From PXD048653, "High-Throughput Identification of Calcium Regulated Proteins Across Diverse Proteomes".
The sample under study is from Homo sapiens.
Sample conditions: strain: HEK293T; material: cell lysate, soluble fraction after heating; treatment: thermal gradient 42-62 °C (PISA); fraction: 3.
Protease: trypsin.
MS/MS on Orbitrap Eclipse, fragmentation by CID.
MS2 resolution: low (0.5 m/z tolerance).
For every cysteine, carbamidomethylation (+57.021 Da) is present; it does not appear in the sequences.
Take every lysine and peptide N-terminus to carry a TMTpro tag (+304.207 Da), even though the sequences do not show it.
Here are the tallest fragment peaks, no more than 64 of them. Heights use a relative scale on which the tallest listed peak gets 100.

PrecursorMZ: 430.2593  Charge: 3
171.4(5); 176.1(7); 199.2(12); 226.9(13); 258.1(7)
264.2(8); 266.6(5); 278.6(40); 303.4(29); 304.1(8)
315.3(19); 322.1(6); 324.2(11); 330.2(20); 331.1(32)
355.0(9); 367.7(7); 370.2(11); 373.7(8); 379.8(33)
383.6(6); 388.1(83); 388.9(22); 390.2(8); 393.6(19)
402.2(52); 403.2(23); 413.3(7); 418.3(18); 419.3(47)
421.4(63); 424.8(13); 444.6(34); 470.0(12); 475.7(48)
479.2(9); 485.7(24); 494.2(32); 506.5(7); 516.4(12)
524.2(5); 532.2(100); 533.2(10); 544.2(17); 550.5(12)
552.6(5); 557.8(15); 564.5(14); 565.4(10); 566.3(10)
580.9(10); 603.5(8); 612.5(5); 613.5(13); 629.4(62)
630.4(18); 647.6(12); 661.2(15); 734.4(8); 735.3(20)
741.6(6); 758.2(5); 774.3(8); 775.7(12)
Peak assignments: 402.2 (y_3 +VQR), 258.1 (y_4^2 +L), 629.4 (y_5 +N), 315.3 (y_5^2), 419.3 (b_1 +N), 532.2 (b_2 +I), 774.3 (b_4 +QN), 388.1 (b_4^2), 444.6 (b_5^2 +L), 494.2 (b_6^2 +V), 557.8 (b_7^2 +Q), 533.2 (b_2 M+1), 630.4 (y_5 M+1)
Sequence: NIQNLVQR
Confidence in the match: 0.99
Elemental formula: C49[13C]7H98N16[15N]2O16
Calculated monoisotopic mass: 1287.7584 Da
Mass error: -1.8 ppm
Bond coverage: 7 of 7
Species: Homo sapiens
Residues whose order the peaks leave open: none